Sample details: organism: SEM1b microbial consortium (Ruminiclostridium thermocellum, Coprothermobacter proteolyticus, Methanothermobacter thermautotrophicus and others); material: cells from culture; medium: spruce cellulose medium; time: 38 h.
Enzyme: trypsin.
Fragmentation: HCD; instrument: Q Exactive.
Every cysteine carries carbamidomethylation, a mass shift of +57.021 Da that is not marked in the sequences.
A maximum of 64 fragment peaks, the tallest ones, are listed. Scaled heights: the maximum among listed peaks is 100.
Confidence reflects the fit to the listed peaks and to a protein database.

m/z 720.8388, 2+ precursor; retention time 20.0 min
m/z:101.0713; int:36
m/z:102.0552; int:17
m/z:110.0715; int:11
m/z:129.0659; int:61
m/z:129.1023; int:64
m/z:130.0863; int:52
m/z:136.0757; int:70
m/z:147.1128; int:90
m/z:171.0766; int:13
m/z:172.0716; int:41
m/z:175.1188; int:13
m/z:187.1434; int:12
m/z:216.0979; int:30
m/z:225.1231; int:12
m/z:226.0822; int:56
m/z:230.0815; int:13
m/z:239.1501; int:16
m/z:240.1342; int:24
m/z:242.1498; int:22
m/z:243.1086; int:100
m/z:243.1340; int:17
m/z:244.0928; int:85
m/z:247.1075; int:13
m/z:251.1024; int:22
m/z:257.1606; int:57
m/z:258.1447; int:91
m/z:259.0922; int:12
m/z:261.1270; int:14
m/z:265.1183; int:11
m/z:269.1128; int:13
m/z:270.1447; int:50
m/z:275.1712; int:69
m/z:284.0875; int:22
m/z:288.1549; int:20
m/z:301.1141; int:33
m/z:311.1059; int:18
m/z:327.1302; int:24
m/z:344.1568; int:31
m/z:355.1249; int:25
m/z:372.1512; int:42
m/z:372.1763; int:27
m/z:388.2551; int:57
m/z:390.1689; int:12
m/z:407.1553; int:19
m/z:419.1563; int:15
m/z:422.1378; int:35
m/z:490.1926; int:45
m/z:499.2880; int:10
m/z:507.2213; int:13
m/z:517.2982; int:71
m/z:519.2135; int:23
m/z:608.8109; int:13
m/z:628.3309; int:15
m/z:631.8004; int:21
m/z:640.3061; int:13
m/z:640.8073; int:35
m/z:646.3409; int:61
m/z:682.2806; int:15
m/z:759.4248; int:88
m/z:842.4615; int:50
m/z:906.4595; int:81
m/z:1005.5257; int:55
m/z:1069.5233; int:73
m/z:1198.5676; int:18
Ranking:
1. AGNEYM(+15.99)LEEIQK: secure, 99%
Modifications: oxidation on M6
Molecular formula: C61H97N15O23S
Matched intensity: 79%
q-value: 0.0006
Observed mass: 1439.663 Da
Stretches of unproven order: A1-G2
Peak annotations:
b(3): 243.1086
y(2)-NH3: 258.1447
y(1): 147.1128
y(6): 759.4248
internal NE: 244.0928
y(7): 906.4595
y(8): 1069.5233
y(4): 517.2982
imm. Y: 136.0757
y(2): 275.1712
y(1)-H2O: 129.1023
b(2): 129.0659
y(5): 646.3409
y(3): 388.2551
y(2)-H2O: 257.1606
b(3)-NH3: 226.0822
y(8)-CH4SO: 1005.5257
y(1)-NH3: 130.0863
y(7)-CH4SO: 842.4615
b(4): 372.1512
internal GN: 172.0716
a(2): 101.0713
internal GNE: 301.1141
a(4): 344.1568
internal NE-CO: 216.0979
internal LEE: 372.1763
b(4)-NH3: 355.1249
internal M(+15.99)LEE: 519.2135
internal IQ: 242.1498
internal NEY: 407.1553
y(9): 1198.5676
internal YM(+15.99): 311.1059
internal LE: 243.1340
imm. E: 102.0552
y(5)-H2O: 628.3309
internal M(+15.99)L: 261.1270
internal M(+15.99)LE: 390.1689
internal LE-H2O: 225.1231
internal EE: 259.0922
y(4)-H2O: 499.2880